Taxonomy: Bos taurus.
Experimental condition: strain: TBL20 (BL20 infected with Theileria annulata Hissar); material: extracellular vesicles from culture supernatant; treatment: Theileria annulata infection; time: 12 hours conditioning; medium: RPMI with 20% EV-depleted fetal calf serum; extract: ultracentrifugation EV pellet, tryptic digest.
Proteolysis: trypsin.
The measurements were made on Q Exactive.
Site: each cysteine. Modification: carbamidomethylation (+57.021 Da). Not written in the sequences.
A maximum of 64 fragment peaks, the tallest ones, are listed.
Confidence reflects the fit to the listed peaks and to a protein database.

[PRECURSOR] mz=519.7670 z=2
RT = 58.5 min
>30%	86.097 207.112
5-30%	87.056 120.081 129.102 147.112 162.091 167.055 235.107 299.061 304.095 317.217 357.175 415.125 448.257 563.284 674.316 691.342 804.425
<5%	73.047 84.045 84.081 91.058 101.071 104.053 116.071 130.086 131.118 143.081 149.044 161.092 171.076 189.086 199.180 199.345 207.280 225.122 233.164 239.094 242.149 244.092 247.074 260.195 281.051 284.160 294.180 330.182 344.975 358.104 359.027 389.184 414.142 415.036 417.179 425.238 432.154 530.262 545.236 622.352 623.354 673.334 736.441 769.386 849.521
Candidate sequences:
- SFLQDMGLK (prob. 99%)
Mods: none
Molecular formula: C46H75N11O14S
Monoisotopic mass: 1037.5216 Da
Mass error: -2.0 ppm
Matched intensity: 75%
Bonds covered: 7 of 8
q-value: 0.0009
From protein: Alpha-2-macroglobulin (A2M, Q7SIH1)
Taxon: Bos taurus
Specificity: one end was not made by the enzyme
Annotated peaks:
| m/z | ion |
|---|---|
| 147.112 | y1 |
| 260.195 | y2 |
| 317.217 | y3 |
| 448.257 | y4 |
| 563.284 | y5 |
| 691.342 | y6 |
| 804.425 | y7 |
| 235.107 | b2 |
| 129.102 | y1-H2O |
| 130.086 | y1-NH3 |
| 673.334 | y6-H2O |
| 674.316 | y6-NH3 |
| 330.182 | b3-H2O |
| 207.112 | a2 |
| 242.149 | internal-LQ |
| 244.092 | internal-QD |
| 247.074 | internal-DM |
| 304.095 | internal-DMG |
| 357.175 | internal-LQD |
| 417.179 | internal-DMGL |
| 432.154 | internal-QDMG |
| 84.045 | immonium Q-NH3 |
| 84.081 | immonium K-NH3 |
| 86.097 | immonium L/I |
| 101.071 | immonium Q |
| 104.053 | immonium M |
| 120.081 | immonium F |